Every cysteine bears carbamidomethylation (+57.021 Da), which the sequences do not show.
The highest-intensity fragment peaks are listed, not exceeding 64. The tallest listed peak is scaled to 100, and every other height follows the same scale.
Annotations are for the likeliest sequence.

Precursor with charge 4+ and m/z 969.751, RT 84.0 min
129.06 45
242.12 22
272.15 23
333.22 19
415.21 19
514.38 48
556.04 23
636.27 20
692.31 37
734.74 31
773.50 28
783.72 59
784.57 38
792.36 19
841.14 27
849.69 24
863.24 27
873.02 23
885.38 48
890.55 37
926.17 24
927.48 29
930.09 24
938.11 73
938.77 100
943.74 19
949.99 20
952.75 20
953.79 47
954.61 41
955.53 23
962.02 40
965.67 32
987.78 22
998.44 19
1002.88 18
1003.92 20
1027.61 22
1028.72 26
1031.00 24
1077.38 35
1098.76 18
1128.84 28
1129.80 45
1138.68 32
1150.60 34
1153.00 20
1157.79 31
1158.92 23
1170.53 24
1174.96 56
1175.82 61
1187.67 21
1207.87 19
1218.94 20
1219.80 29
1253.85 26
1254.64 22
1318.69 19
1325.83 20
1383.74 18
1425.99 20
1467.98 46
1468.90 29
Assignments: y3 +ADK = 333.22 | y9 = 890.55 | y11 +AH = 1098.76 | y13 +NI = 1325.83 | y17^2 = 849.69 | y18^2 +A = 885.38 | y19^2 +H = 953.79 | y19^3 = 636.27 | y20^2 +V = 1002.88 | y23^2 +PVF = 1174.96 | y23^3 = 783.72 | y25^2 +GT = 1253.85 | y33^3 = 1150.60 | b16^2 = 863.24 | y1-H2O = 129.06 | a3 = 272.15 | b9^2 or y10^2 = 514.38 | y10 or b9 = 1027.61
Peptide: DAIKPNLM[Oxidation]QTLEGTPVFVHAGPFANIAHGNSSVLADK
ID confidence: 0.90
Calculated monoisotopic mass: 3874.9676 Da
Residues whose order the peaks leave open: D1-K4, P5-E12, G13-T14, P15-V16, G21-A24, N25-I26, A27-H28, G29-L34, A35-K37

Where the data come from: Digest: trypsin. Acquired on Orbitrap Eclipse. MS2 resolution: low (0.5 m/z tolerance).